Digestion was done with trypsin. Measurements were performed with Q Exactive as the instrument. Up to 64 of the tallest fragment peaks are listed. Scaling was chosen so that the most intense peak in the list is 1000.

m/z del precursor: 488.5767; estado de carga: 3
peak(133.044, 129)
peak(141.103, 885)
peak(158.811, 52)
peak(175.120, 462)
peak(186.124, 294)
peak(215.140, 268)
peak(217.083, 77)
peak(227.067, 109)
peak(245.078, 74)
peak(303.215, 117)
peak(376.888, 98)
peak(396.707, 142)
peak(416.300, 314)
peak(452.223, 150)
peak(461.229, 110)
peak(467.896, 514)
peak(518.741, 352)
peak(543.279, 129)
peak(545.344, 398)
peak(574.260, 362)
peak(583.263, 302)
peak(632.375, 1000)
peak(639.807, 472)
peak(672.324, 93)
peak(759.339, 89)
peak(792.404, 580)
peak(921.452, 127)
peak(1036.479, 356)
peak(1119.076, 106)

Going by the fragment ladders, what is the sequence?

At charge 3+, a precursor m/z of 488.5767 gives a neutral mass of 1462.708 Da.

With water plus a proton (19.018) as the starting point, the y ladder from the C-terminus reads:
y1 175.120: +156.102 = R
y2 303.215: +128.095 = K
y3 416.300: +113.085 = L/I
y4 545.344: +129.044 = E
y5 632.375: +87.031 = S
y6 792.404: +160.029 = C(+57.02)
y7 921.452: +129.048 = E
y8 1036.479: +115.027 = D
From the final y ion to the whole peptide (MH+): 427.24 = a stretch that the mass alone does not identify

b ions: N-terminus first, starting mass one proton (1.007):
b1 186.124: +185.117 = K with the terminal +57.02
b(n) 543.279: +357.155 = a stretch that the mass alone does not identify
b(n) 672.324: +129.045 = E

The complement of y 1036.479 lies 242.12 from b 186.124: a gap consistent with E + L/I, or K + N, or N + Q

From these steps alone: (+57.02)-K[242.12 Da]DEC(+57.02)SELKR. I and L are not distinguished.

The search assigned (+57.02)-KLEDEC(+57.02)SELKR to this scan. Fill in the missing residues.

242.12: LE, 242.127 by calculation
Calculated mass 1462.709 Da; observed 1462.708 Da.

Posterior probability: 0.90
Fragment assignments: 632.375: y5, 141.103: b2-H2O++, 792.404: y6, 639.807: y10++, 175.120: y1, 545.344: y4, 574.260: y9-H2O++, 1036.479: y8, 518.741: y8++, 416.300: y3, 583.263: y9++, 186.124: b1, 452.223: y7-H2O++, 396.707: y6++, 543.279: b4, 133.044: immonium C(cam), 921.452: y7, 303.215: y2, 461.229: y7++, 227.067: internal ED-H2O, 672.324: b5, 217.083: internal SE, 245.078: internal ED